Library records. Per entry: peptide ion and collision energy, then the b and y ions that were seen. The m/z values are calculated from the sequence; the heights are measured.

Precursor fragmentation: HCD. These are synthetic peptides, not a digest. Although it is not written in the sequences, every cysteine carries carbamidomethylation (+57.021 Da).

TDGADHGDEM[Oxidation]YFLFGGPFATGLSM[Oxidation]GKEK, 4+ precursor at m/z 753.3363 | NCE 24
147.11	25	y1
217.08	59	b2
276.16	14	y2
449.66	18	b9 2+
514.93	60	y15 3+
523.18	197	b10 2+
552.62	41	y16 3+
597.23	20	b6
601.64	29	y17 3+
604.71	274	b11 2+
608.31	19	y5
641.33	95	y12 2+
669.84	136	y13 2+
678.25	283	b12 2+
695.34	33	y6
698.35	740	y14 2+
705.01	12	y19 3+
734.79	155	b13 2+
769.27	21	b8
771.88	999	y15 2+
808.32	25	b14 2+
828.43	729	y16 2+
865.44	32	y8
898.32	36	b9
901.96	223	y17 2+
932.09	65	y26 3+
966.49	58	y9
983.49	65	y18 2+
1037.53	27	y10
1045.35	101	b10
1208.42	104	b11
1355.48	66	b12
1468.57	25	b13

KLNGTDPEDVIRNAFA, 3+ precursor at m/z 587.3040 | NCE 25
237.12	135	y2
242.19	10	b2
356.23	10	b3
363.69	31	b7 2+
395.73	10	y7 2+
428.21	33	b8 2+
485.73	60	b9 2+
514.30	21	b5
535.26	34	b10 2+
566.29	38	y10 2+
578.30	114	y5
629.33	240	b6
669.85	53	b12 2+
691.39	190	y6
726.38	34	b7
726.88	214	b13 2+
762.39	999	b14 2+
790.46	56	y7
835.93	346	b15 2+
855.42	53	b8
905.48	124	y8
970.45	133	b9
1069.52	35	b10

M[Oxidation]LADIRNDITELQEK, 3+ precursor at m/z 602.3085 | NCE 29
147.11	118	y1
261.13	260	b2
276.16	72	y2
332.16	102	b3
374.20	46	y6 2+
404.21	34	y3
447.19	57	b4
473.23	149	b8 2+
517.30	84	y4
529.77	33	b9 2+
545.27	14	y9 2+
560.27	25	b5
580.29	34	b10 2+
623.33	69	y10 2+
646.34	116	y5
679.87	655	y11 2+
737.38	377	y12 2+
747.39	302	y6
765.39	43	b13 2+
772.90	999	y13 2+
829.44	214	y14 2+
830.42	90	b7
860.47	57	y7
945.45	34	b8

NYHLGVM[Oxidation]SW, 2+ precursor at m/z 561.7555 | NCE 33
205.10	933	y1
278.11	33	b2
292.13	999	y2
342.68	19	b6 2+
415.17	719	b3
439.16	80	y3
459.71	18	b8 2+
528.26	349	b4
538.23	9	y4
585.28	416	b5
684.35	752	b6
708.34	12	y6
831.38	386	b7
845.40	39	y7
918.41	146	b8
1008.46	22	y8

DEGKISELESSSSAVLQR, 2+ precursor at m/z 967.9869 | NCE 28
175.12	122	y1
245.08	37	b2
303.18	120	y2
416.26	254	y3
430.19	305	b4
543.28	651	b5
586.37	37	y5
630.31	138	b6
673.40	96	y6
759.35	281	b7
760.43	170	y7
817.44	148	y15 2+
845.95	486	y16 2+
847.46	265	y8
872.44	216	b8
910.47	367	y17 2+
934.50	599	y9
1001.48	204	b9
1063.54	619	y10
1088.51	44	b10
1176.62	515	y11
1305.66	292	y12
1392.70	999	y13
1505.78	366	y14
1519.71	37	b15

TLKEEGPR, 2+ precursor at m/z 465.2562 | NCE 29
175.12	428	y1
215.14	145	b2
358.19	621	y6 2+
458.24	158	y4
587.28	597	y5
715.37	999	y6